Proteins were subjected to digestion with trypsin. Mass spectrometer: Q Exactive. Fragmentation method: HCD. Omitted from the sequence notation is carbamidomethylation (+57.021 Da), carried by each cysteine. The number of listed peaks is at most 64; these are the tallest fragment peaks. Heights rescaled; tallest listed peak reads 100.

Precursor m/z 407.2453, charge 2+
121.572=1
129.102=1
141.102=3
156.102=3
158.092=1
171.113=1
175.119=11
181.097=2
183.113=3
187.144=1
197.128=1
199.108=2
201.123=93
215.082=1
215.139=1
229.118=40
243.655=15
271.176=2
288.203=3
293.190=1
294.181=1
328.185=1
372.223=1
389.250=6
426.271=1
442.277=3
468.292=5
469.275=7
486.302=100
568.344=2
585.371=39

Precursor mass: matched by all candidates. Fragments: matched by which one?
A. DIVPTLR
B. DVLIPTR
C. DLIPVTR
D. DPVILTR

A; DIVPTLR.

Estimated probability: 99%
Matched peaks:
* 158.092 = y1-NH3
* 171.113 = int(PT-CO)
* 175.119 = y1
* 181.097 = int(PT-H2O)
* 187.144 = int(TL-CO)
* 197.128 = int(VP)
* 199.108 = int(PT)
* 201.123 = a2
* 215.139 = int(TL)
* 229.118 = b2
* 243.655 = y4^2
* 271.176 = y2-NH3
* 288.203 = y2
* 293.190 = y5^2
* 328.185 = b3
* 372.223 = y3-NH3
* 389.250 = y3
* 468.292 = y4-H2O
* 469.275 = y4-NH3
* 486.302 = y4
* 568.344 = y5-NH3
* 585.371 = y5